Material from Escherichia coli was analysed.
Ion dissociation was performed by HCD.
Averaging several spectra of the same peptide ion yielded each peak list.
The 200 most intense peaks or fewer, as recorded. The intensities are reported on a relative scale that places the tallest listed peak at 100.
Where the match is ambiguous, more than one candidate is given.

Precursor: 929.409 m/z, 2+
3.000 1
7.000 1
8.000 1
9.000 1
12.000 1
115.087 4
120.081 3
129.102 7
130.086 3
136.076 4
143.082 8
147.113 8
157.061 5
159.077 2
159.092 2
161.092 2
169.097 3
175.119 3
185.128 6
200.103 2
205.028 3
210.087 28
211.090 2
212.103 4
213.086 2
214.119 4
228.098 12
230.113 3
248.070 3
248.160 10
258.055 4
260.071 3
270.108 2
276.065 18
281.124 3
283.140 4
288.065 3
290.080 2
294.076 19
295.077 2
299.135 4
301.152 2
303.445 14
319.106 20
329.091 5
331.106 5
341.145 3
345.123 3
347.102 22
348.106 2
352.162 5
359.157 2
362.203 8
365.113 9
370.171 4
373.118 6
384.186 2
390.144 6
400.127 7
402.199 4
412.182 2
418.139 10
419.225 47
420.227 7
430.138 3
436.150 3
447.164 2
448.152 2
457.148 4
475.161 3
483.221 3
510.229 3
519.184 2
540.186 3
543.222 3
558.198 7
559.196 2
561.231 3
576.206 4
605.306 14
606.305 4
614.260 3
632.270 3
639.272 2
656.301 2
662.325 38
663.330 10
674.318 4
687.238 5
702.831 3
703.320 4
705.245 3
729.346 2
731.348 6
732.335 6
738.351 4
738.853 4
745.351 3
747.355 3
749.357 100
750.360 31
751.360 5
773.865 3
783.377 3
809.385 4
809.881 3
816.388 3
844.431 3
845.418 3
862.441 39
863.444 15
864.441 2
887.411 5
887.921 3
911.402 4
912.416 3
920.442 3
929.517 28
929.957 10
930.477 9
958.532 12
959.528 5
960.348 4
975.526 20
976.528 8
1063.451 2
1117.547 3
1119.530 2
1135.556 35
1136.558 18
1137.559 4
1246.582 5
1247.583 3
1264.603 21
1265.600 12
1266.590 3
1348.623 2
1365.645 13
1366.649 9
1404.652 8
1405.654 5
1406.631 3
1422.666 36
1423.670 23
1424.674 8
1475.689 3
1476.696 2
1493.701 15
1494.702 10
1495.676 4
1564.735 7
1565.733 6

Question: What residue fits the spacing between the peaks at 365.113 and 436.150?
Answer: The spacing of 71.037 matches alanine (A), whose residue mass is 71.037.

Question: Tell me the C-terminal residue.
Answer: K, that is, lysine.

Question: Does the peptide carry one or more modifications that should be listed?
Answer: Yes, the peptide bears dioxidation on C2 and carbamidomethylation on C9.

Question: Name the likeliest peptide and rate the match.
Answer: SC[+31.9898]AAAGTEC[+57.0215]LISGWGNTK
Match confidence: 99%

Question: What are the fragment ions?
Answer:
m/z 147.113: y1
m/z 248.160: y2
m/z 362.203: y3
m/z 419.225: y4
m/z 605.306: y5
m/z 662.325: y6
m/z 749.357: y7
m/z 862.441: y8
m/z 975.526: y9
m/z 1135.556: y10
m/z 1264.603: y11
m/z 1365.645: y12
m/z 1422.666: y13
m/z 1493.701: y14
m/z 747.355: y14^2+
m/z 1564.735: y15
m/z 294.076: b3
m/z 365.113: b4
m/z 436.150: b5
m/z 129.102: y1-H2O
m/z 130.086: y1-NH3
m/z 402.199: y4-NH3
m/z 731.348: y7-H2O
m/z 732.335: y7-NH3
m/z 844.431: y8-H2O
m/z 845.418: y8-NH3
m/z 1117.547: y10-H2O
m/z 1246.582: y11-H2O
m/z 1348.623: y12-NH3
m/z 674.318: y12-H2O^2+
m/z 1404.652: y13-H2O
m/z 702.831: y13-H2O^2+
m/z 703.320: y13-NH3^2+
m/z 1475.689: y14-H2O
m/z 738.351: y14-H2O^2+
m/z 773.865: y15-H2O^2+
m/z 809.385: y16-H2O^2+
m/z 205.028: b2-H2O
m/z 276.065: b3-H2O
m/z 347.102: b4-H2O
m/z 418.139: b5-H2O
m/z 475.161: b6-H2O
m/z 576.206: b7-H2O
m/z 705.245: b8-H2O
m/z 115.087: internal-AA-CO
m/z 143.082: internal-AA
m/z 159.077: internal-GT
m/z 200.103: internal-AAG
m/z 212.103: internal-AGT-H2O
m/z 214.119: internal-AAA
m/z 230.113: internal-AGT
m/z 290.080: internal-EC[+57.0215]
m/z 301.152: internal-AAGT
m/z 359.157: internal-AGTE
m/z 448.152: internal-GTEC[+57.0215]
m/z 159.092: imm. W
m/z 295.077: b3 13C
m/z 348.106: b4-H2O 13C
m/z 420.227: y4 13C
m/z 606.305: y5 13C
m/z 663.330: y6 13C
m/z 738.853: y14-H2O^2+ 13C
m/z 750.360: y7 13C
m/z 751.360: y7 13C2
m/z 809.881: y16-H2O^2+ 13C
m/z 863.444: y8 13C
m/z 864.441: y8 13C2
m/z 976.528: y9 13C
m/z 1136.558: y10 13C
m/z 1137.559: y10 13C2
m/z 1247.583: y11-H2O 13C
m/z 1265.600: y11 13C
m/z 1266.590: y11 13C2
m/z 1366.649: y12 13C
m/z 1405.654: y13-H2O 13C
m/z 1423.670: y13 13C
m/z 1424.674: y13 13C2
m/z 1476.696: y14-H2O 13C
m/z 1494.702: y14 13C
m/z 1565.733: y15 13C

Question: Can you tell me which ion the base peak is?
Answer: m/z 749.357 is labelled y7, which refers to the last 7 residues (SGWGNTK), charge 1+.

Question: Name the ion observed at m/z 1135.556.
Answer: It is y10 at m/z 1135.556: the last 10 residues (CLISGWGNTK), charge 1+.

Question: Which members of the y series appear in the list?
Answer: y1, y2, y3, y4, y5, y6, y7, y8, y9, y10, y11, y12, y13, y14 and y15.

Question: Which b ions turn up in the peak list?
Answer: b3, b4 and b5.